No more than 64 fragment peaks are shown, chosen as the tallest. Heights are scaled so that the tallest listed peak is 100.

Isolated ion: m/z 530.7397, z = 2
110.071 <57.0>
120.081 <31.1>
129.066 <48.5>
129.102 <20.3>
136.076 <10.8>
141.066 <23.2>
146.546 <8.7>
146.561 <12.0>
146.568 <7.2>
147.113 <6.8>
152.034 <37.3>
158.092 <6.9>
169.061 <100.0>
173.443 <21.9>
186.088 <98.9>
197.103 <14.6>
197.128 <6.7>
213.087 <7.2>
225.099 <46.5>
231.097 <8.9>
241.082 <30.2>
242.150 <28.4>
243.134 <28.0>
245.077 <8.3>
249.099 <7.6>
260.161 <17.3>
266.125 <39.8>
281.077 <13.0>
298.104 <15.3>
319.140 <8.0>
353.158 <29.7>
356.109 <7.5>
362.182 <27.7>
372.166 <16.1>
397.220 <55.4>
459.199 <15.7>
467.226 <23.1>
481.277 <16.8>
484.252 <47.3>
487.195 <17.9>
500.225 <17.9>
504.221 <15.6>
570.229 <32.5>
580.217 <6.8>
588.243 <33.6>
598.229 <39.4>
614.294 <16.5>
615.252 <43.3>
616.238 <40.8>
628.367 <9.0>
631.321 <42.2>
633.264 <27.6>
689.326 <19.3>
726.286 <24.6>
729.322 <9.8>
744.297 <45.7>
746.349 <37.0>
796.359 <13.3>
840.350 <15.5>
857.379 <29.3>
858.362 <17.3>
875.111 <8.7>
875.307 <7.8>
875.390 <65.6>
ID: GQEDFSHQL
P(correct): 0.99
Competing matches: none in contention
Mods: none
Chemical formula: C45H65N13O17
Theoretical neutral mass: 1059.4621 Da
Precursor error: +2.6 ppm
Share of listed intensity explained: 56%
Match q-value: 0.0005
Source protein: Protein angel homolog 1 (ANGEL1, Q9UNK9)
Neutral mass: 1059.465 Da
Order not shown by the fragments: G1-Q2, Q8-L9
What each peak is:
110.071 <57.0> <H immonium>
120.081 <31.1> <F immonium>
129.066 <48.5> <?>
129.102 <20.3> <?>
136.076 <10.8> <?>
141.066 <23.2> <?>
146.546 <8.7> <?>
146.561 <12.0> <?>
146.568 <7.2> <?>
147.113 <6.8> <?>
152.034 <37.3> <?>
158.092 <6.9> <a2>
169.061 <100.0> <b2-NH3>
173.443 <21.9> <?>
186.088 <98.9> <b2>
197.103 <14.6> <int(SH-CO)>
197.128 <6.7> <?>
213.087 <7.2> <?>
225.099 <46.5> <int(SH)>
231.097 <8.9> <?>
241.082 <30.2> <?>
242.150 <28.4> <y2-H2O>
243.134 <28.0> <y2-NH3>
245.077 <8.3> <int(ED)>
249.099 <7.6> <?>
260.161 <17.3> <y2>
266.125 <39.8> <int(HQ)>
281.077 <13.0> <?>
298.104 <15.3> <b3-NH3>
319.140 <8.0> <?>
353.158 <29.7> <int(SHQ)>
356.109 <7.5> <?>
362.182 <27.7> <?>
372.166 <16.1> <int(FSH)>
397.220 <55.4> <y3>
459.199 <15.7> <?>
467.226 <23.1> <y4-NH3>
481.277 <16.8> <?>
484.252 <47.3> <y4>
487.195 <17.9> <int(DFSH)>
500.225 <17.9> <int(FSHQ)>
504.221 <15.6> <?>
570.229 <32.5> <?>
580.217 <6.8> <?>
588.243 <33.6> <?>
598.229 <39.4> <?>
614.294 <16.5> <y5-NH3>
615.252 <43.3> <?>
616.238 <40.8> <?>
628.367 <9.0> <?>
631.321 <42.2> <y5>
633.264 <27.6> <?>
689.326 <19.3> <?>
726.286 <24.6> <?>
729.322 <9.8> <y6-NH3>
744.297 <45.7> <?>
746.349 <37.0> <y6>
796.359 <13.3> <?>
840.350 <15.5> <?>
857.379 <29.3> <y7-H2O>
858.362 <17.3> <y7-NH3>
875.111 <8.7> <?>
875.307 <7.8> <?>
875.390 <65.6> <y7>

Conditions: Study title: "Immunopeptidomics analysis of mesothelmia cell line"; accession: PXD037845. This sample is of Homo sapiens origin. Peptides analyzed as is, no protease digest. The measurements were made on Orbitrap Fusion.